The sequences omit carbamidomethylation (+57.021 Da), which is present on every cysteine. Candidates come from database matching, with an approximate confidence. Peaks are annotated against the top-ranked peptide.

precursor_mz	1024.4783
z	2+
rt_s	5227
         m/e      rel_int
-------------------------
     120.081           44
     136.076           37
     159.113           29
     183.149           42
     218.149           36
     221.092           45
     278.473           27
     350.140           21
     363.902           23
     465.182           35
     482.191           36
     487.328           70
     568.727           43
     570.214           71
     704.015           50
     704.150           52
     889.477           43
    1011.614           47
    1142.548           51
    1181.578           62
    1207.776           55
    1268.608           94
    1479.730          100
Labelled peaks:
218.15 y2
487.33 y5
889.48 y8
1181.58 y10
1268.61 y11
221.09 b2
570.21 b5
120.08 F immonium
136.08 Y immonium
Peptide call: YGSFDPISYEWTDGLVAK
Estimated confidence: probable, 90%
Modified residues: none
Monoisotopic mass: 2046.9575 Da
Share of listed intensity explained: 45%
Bonds covered: 7 of 17
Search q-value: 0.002
From protein: Dynein heavy chain at 62B (Dhc62B, Q7KVA7)
Observed mass: 2046.942 Da
Cleavage: one end was not made by the enzyme

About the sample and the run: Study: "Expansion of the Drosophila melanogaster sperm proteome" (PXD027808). This sample is of Drosophila melanogaster origin. The sample: strain: w1118; material: sperm from seminal vesicles; time: 7 days old; medium: cornmeal medium. The enzyme used for digestion was trypsin. Data acquired on Q Exactive.